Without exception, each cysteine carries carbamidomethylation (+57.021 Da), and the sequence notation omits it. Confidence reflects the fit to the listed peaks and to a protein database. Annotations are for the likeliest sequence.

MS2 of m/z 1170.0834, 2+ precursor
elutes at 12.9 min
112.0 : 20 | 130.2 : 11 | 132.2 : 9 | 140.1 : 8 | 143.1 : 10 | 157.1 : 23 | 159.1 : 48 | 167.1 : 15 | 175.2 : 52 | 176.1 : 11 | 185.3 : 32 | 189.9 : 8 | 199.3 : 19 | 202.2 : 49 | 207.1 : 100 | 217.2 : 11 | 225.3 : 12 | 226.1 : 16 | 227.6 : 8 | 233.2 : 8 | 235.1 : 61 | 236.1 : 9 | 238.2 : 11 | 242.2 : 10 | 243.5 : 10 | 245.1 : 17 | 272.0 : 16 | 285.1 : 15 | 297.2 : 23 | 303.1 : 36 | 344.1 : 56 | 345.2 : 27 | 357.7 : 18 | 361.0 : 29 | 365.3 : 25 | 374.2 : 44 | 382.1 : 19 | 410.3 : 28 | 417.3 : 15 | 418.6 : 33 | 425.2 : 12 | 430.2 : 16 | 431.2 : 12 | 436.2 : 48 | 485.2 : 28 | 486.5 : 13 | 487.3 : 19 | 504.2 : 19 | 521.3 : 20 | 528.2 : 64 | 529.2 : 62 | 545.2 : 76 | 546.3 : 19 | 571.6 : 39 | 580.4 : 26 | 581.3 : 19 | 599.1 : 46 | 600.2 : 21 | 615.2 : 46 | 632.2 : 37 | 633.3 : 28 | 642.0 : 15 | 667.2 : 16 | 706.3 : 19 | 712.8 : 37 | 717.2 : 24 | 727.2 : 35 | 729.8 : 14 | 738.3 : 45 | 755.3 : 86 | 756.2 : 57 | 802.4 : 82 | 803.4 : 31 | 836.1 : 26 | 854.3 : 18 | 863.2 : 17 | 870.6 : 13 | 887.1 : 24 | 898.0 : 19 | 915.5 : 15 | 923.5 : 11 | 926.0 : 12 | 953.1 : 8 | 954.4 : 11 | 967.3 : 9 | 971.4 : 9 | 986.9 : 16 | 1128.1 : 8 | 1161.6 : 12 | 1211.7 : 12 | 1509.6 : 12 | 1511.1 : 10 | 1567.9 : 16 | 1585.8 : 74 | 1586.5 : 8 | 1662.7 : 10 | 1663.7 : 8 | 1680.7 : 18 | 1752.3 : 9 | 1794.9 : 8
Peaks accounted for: y1 +R 175.2, y2 +W 361.0, y4 +PS 545.2, y5 +S 632.2, y7 +GL 802.4, y8 +L 915.5, y11 +PQA 1211.7, b2 +SF 235.1, b4 +SN 436.2, b5 +Y 599.1, b6 +R 755.3, b12^2+ 712.8, b16 1794.9, y1-H2O 157.1, y3-H2O 430.2, b2-H2O 217.2, b6-NH3 738.3, a2 207.1, a8 971.4, Imm-W 159.1, y4 M+1 546.3, b5 M+1 600.2, y7 M+1 803.4
Plausible peptides:
1. SFSNYRPFEPQALGLSPSWR [0.99]
Modifications: none; Elemental formula: C108H155N29O30; Bond coverage: 11 of 19; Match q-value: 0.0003; Residues whose order the peaks leave open: S1-F2, S3-N4, P7-E9, P10-A12, G14-L15, P17-S18

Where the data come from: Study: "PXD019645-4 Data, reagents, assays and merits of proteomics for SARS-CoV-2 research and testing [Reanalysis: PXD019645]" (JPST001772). Proteolytic enzyme: trypsin. Data acquired on Orbitrap Fusion Lumos. Fragment masses are of low resolution, good to about 0.5 m/z.